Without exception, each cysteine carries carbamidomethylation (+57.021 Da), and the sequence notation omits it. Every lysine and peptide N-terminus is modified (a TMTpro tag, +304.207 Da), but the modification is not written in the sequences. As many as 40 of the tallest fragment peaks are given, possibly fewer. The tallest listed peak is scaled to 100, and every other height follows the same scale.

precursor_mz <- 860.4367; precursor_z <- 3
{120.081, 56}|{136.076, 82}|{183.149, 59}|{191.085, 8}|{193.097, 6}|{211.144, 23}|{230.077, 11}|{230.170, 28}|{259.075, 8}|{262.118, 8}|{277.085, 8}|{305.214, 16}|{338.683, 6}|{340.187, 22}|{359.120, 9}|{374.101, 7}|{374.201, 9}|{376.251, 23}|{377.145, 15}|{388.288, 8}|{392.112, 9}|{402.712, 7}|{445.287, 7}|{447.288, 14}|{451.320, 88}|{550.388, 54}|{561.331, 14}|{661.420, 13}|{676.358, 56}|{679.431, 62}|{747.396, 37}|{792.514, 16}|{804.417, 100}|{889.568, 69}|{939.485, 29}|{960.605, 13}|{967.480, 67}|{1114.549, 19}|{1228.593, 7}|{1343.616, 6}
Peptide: AANDAGYFNDEM[Oxidation]APIEVK
Posterior probability: 0.99
Modified residues: oxidation on M12; Theoretical neutral mass: 2578.2870 Da; Precursor error: +0.5 ppm; Intensity explained: 94%; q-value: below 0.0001; From protein: 3-ketoacyl-CoA thiolase, mitochondrial (ACAA2, P42765); Protein's organism: Homo sapiens; Measured neutral mass: 2578.288 Da; Residues whose order the peaks leave open: E11-M12
What each peak is: 451.320 y1; 550.388 y2; 679.431 y3; 792.514 y4; 889.568 y5; 445.287 y5++; 960.605 y6; 376.251 b1; 447.288 b2; 561.331 b3; 676.358 b4; 747.396 b5; 804.417 b6; 967.480 b7; 1114.549 b8; 1228.593 b9; 1343.616 b10; 661.420 y3-H2O; 939.485 a7; 183.149 internal-PI-CO; 211.144 internal-PI; 230.077 internal-ND; 259.075 internal-EM[Oxidation]-H2O; 262.118 internal-FN; 277.085 internal-EM[Oxidation]; 340.187 internal-PIE; 359.120 internal-NDE; 374.101 internal-DEM[Oxidation]-H2O; 377.145 internal-FND; 392.112 internal-DEM[Oxidation]; 120.081 imm. F; 136.076 imm. Y; 305.214 tag ion

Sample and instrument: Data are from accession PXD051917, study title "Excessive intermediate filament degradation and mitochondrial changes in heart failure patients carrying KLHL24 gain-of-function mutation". The sample is from Homo sapiens. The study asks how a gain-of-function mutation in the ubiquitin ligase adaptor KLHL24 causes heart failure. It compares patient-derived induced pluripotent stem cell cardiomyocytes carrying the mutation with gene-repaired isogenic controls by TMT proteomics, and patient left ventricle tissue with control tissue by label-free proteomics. Protease for the digest: trypsin. The instrument in this experiment was Orbitrap Exploris 480; ions were fragmented by HCD.